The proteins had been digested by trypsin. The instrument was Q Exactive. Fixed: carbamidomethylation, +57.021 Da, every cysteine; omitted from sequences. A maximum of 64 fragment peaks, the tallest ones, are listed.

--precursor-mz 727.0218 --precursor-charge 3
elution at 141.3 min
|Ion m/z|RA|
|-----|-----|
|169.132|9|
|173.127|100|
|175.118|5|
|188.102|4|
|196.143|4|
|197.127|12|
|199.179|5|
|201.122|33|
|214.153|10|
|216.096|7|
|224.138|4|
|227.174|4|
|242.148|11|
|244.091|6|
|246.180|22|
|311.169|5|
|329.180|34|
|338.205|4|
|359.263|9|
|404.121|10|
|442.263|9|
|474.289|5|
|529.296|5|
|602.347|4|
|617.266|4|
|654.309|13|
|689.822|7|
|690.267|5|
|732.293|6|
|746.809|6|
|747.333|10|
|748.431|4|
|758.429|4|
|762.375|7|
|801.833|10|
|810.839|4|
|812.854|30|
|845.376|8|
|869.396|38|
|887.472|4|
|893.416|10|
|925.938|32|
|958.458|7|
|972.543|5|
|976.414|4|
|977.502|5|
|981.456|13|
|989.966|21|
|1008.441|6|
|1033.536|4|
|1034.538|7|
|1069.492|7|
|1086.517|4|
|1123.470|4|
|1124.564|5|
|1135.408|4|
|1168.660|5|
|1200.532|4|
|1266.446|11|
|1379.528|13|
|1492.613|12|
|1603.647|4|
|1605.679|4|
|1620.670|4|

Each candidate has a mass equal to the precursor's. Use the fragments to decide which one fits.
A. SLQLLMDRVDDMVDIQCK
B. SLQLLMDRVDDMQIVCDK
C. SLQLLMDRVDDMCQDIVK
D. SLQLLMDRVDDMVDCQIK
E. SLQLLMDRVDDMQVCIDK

Option C: SLQLLMDRVDDMCQDIVK. Number of matched b and y ions: 13 for A, 13 for B, 17 for C, 13 for D and 13 for E.

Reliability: 0.99
Peak identities: 173.127 (a2); 199.179 (LL-CO internal); 201.122 (b2); 214.153 (LQ-CO internal); 216.096 (QD-CO internal); 227.174 (LL internal); 242.148 (LQ internal); 244.091 (QD internal); 246.180 (y2); 311.169 (b3-H2O); 329.180 (b3); 359.263 (y3); 404.121 (CQD internal); 442.263 (b4); 474.289 (y4); 602.347 (y5); 689.822 (y11²⁺); 747.333 (y12²⁺); 762.375 (y6); 812.854 (y13²⁺); 869.396 (y14²⁺); 893.416 (y7); 925.938 (y15²⁺); 981.456 (y16-NH3²⁺); 989.966 (y16²⁺); 1008.441 (y8); 1123.470 (y9)